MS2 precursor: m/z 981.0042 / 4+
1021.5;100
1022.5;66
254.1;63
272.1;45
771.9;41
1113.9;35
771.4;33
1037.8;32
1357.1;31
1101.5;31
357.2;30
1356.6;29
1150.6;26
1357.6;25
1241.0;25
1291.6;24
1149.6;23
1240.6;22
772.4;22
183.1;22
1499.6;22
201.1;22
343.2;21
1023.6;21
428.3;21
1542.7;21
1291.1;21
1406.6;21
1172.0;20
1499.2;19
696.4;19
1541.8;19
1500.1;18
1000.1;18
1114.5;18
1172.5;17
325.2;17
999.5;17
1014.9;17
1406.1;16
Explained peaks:
* 696.4 = y6
* 1021.5 = y9
* 1149.6 = y10
* 1541.8 = y14
* 771.9 = y14(2+)
* 1113.9 = y21(2+)
* 1172.0 = y22(2+)
* 1240.6 = y23(2+)
* 1291.1 = y24(2+)
* 1356.6 = y25(2+)
* 1406.1 = y26(2+)
* 999.5 = y27(3+)
* 1241.0 = y35(3+)
* 201.1 = b2
* 272.1 = b3
* 1499.6 = b29(2+)
* 1000.1 = b29(3+)
* 183.1 = b2-H2O
* 254.1 = b3-H2O
* 428.3 = y4-H2O or a5
* 1022.5 = y9 iso1
* 1542.7 = y14 iso1
Rank 1: LSALAEAGVIWVMTHDSIALGEDGPTHQPVEHIASLR
Confidence in the match: 0.90
Modifications: none
Molecular formula: C173H274N48O54S
Calculated mass: 3919.9891 Da
Mass error: -0.4 ppm
Explained intensity: 62%
Cleavages seen: 14 of 36
Species: Trichodesmium erythraeum
Neutral mass: 3919.988 Da
Stretches of unproven order: L1-S2, L4-I10, S17-D23, G24-H27, V30-E31, H32-R37

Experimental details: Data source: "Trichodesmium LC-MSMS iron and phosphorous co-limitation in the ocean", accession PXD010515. In terms of species, the sample is from Trichodesmium erythraeum IMS101. Experimental condition: strain: IMS101. The proteins underwent trypsin digestion. MS/MS acquired on Orbitrap Fusion. The fragment scans are low resolution (about ±0.5 m/z).